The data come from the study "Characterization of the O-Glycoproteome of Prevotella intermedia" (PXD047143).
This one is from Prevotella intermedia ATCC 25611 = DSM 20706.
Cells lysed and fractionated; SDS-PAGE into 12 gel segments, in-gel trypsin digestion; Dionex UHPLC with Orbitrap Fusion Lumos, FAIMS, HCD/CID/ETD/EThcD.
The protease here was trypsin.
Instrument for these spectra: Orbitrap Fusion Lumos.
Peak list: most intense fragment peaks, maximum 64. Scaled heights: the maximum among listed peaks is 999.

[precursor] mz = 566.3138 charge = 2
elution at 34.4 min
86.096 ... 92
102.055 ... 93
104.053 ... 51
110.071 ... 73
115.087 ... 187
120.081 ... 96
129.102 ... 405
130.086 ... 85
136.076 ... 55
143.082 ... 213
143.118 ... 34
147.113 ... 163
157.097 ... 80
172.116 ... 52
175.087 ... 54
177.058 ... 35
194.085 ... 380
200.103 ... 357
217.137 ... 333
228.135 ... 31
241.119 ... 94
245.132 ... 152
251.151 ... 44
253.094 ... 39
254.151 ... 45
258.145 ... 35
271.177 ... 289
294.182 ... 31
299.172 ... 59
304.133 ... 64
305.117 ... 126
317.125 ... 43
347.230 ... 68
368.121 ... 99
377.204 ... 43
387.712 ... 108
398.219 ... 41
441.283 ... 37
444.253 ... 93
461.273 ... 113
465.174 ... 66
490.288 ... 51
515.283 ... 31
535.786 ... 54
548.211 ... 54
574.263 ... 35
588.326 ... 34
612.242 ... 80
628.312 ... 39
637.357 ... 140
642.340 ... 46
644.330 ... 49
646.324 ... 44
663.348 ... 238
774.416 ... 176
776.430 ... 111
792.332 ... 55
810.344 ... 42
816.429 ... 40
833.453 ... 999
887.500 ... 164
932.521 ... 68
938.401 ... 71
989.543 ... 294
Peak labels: 147.113 y1; 377.204 y3; 490.288 y4; 637.357 y5; 774.416 y6; 387.712 y6(2+); 887.500 y7; 444.253 y7(2+); 245.132 b2; 642.340 b5; 129.102 y1-18; 130.086 y1-17; 258.145 y2-18; 217.137 a2; 398.219 int. IHF; 86.096 immonium L/I; 102.055 immonium E; 104.053 immonium M; 110.071 immonium H; 120.081 immonium F
Best match: MIIHFLTEK
Chance of being right: 99%
Runners-up: none
PTMs: none | Calculated monoisotopic mass: 1130.6158 Da | Bond coverage: 6 of 8 | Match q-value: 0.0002 | Neutral mass: 1130.613 Da